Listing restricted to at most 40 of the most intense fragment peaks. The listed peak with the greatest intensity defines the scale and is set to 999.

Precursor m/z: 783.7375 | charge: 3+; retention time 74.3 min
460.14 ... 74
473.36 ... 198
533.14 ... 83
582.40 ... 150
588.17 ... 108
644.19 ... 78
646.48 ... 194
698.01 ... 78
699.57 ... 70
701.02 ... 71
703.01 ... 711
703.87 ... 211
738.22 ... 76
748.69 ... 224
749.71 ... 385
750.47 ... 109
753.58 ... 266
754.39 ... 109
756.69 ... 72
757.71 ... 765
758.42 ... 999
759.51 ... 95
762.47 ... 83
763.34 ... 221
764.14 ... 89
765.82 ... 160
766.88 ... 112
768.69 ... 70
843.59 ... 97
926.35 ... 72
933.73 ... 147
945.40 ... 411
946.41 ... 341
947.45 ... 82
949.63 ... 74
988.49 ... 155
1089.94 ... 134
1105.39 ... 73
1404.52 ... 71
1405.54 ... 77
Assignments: 460.14 -> y4; 588.17 -> y5 +Q; 945.40 -> y8 +PFL; 473.36 -> y8++; 701.02 -> y12++; 533.14 -> b11++; 582.40 -> b12++ +V; 646.48 -> b13++ +Q; 1404.52 -> b14 +L; 703.01 -> b14++; 1405.54 -> b14 13C
Suggested sequence: [Carbamidomethyl]-HGGAVGIDGQDVQLPFLQGDLR
ID confidence: 25%
Lower-ranked matches: H[Carbamidomethyl]GGAVGIDGQDVQLPFLQGDLR (prob. 5%)
The doubt is over which residue is modified.

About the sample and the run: Peptides were produced with trypsin as the protease. The method of fragmentation was CID. Fragments were measured at unit resolution, so match them within 0.5 m/z.